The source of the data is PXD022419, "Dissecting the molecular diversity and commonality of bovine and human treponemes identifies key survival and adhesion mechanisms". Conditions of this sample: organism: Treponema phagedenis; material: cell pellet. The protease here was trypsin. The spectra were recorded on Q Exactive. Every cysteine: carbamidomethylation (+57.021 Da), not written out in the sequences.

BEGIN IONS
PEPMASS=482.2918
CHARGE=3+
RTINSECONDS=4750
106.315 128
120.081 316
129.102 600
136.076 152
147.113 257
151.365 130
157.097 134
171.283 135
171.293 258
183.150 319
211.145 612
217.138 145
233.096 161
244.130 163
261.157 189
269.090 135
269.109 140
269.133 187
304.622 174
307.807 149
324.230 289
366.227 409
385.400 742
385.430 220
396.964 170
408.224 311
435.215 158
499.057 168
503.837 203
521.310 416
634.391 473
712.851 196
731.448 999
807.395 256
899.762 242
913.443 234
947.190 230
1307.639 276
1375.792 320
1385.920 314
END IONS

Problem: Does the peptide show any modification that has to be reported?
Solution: None.

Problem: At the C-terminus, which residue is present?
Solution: K, lysine.

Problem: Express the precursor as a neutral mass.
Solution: Take the m/z, subtract 1.00728, multiply what remains by 3, and you get 1443.854 Da.

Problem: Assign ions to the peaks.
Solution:
ion	m/z
y1 +K	147.113
y2 +N	261.157
y3 +F	408.224
y4 +L	521.310
y5 +L	634.391
y6 +P	731.448
y6²⁺	366.227
y1-H2O	129.102
y2-NH3	244.130
int. PLL	324.230
imm. F	120.081

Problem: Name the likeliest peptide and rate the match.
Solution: VTMLLGVPLLFNK
Confidence: 99%
Other contenders: none